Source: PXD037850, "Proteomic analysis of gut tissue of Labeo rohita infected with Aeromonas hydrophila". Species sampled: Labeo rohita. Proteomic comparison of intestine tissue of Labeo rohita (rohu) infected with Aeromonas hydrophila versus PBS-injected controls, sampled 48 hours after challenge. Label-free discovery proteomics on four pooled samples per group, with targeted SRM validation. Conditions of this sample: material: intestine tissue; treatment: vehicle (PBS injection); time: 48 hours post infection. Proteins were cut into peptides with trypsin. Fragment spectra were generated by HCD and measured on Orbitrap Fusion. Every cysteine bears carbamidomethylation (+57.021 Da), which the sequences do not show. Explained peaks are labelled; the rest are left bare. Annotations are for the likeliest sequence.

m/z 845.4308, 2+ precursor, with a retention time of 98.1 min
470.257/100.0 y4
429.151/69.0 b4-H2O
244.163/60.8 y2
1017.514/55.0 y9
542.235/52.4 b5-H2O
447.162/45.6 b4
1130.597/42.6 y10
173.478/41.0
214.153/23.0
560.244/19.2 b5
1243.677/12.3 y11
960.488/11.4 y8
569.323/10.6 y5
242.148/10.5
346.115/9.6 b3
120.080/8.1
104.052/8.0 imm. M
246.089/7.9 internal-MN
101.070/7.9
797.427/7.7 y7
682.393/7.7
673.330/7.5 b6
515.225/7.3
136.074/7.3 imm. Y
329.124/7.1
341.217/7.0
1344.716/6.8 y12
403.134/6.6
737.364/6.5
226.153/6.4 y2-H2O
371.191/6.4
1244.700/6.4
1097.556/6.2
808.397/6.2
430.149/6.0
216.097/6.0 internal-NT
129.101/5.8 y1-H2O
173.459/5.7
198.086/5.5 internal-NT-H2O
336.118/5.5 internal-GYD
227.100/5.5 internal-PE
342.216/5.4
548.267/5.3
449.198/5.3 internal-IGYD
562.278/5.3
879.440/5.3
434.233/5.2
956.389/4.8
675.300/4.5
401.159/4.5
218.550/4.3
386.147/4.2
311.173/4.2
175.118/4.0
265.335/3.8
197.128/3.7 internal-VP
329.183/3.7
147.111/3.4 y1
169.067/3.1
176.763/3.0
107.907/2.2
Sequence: (+43.01)-GMNTLIGYDLVPEPK (85%); other (15%)
PTMs: carbamylation on the N-terminus | Elemental formula: C75H120N18O24S | Intensity explained: 71% | Bonds covered: 10 of 14 | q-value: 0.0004